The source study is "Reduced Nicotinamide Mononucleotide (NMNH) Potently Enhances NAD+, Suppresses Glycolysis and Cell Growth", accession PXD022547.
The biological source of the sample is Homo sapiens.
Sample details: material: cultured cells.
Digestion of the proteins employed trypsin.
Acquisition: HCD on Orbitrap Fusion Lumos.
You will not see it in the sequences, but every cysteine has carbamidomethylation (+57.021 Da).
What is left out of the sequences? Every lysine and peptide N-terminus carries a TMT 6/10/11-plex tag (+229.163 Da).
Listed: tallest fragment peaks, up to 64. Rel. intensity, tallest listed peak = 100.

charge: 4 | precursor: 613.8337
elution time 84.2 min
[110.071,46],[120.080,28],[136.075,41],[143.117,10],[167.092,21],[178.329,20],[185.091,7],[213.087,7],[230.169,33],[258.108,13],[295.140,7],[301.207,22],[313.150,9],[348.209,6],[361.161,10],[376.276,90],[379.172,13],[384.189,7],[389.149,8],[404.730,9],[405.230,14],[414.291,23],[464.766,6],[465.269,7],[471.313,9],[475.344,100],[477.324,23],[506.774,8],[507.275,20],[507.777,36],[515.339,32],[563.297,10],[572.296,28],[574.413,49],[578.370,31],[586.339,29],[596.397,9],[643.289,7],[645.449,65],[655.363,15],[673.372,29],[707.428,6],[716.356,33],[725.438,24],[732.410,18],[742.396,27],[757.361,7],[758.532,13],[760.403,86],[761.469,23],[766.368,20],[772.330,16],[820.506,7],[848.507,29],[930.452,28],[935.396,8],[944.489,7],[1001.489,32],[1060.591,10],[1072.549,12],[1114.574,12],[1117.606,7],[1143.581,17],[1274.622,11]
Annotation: 376.276: y(1) | 475.344: y(2) | 574.413: y(3) | 645.449: y(4) | 758.532: y(5) | 301.207: b(1) | 414.291: b(2) | 471.313: b(3) | 586.339: b(4) | 673.372: b(5) | 760.403: b(6) | 944.489: b(8) | 1072.549: b(9) | 1143.581: b(10) | 1274.622: b(11) | 742.396: b(6)-H2O | 732.410: a(6) | 185.091: internal SP | 258.108: internal QE | 295.140: internal PSQ-H2O | 313.150: internal PSQ | 384.189: internal PSQA | 389.149: internal MQE | 643.289: internal PSQAMQ | 136.075: immonium Y | 230.169: intact tag
Plausible peptides: {"ALGDSSPSQAMQEYIAVVK": "99%"}
Formula: C102[13C]8H180N24[15N]2O34S
Monoisotopic mass: 2451.3085 Da
Mass error: -1.1 ppm
Intensity explained: 52%
Cleavages seen: 15 of 18
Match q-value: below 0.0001
From protein: Acyl-CoA-binding domain-containing protein 6 (ACBD6, Q9BR61)
Taxon: Homo sapiens
Observed mass: 2451.306 Da